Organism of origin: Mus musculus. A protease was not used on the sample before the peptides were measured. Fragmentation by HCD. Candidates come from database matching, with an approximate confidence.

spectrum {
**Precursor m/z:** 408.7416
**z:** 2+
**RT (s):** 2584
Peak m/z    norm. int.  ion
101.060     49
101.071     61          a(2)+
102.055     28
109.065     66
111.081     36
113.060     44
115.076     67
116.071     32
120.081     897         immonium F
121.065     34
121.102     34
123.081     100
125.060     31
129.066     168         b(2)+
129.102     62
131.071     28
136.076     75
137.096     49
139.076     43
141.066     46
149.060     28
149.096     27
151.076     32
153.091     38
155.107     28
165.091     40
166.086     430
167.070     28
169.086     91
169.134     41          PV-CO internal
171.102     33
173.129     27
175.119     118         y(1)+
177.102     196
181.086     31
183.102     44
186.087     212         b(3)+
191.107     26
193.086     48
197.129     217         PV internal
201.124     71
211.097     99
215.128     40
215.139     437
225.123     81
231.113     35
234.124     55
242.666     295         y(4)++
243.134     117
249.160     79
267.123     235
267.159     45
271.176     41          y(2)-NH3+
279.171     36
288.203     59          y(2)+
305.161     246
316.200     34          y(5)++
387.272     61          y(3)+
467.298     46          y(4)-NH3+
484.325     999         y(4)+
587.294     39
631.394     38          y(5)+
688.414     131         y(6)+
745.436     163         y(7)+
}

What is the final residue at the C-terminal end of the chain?
Arginine (R)

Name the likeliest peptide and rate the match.
AGGFPVLR, secure, 99%

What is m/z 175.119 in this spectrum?
Identity of m/z 175.119: y(1)+ - the last residue (R), charge 1+.

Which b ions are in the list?
b2 and b3.

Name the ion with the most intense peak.
m/z 484.325 is labelled y(4)+, which refers to the last 4 residues (PVLR), charge 1+.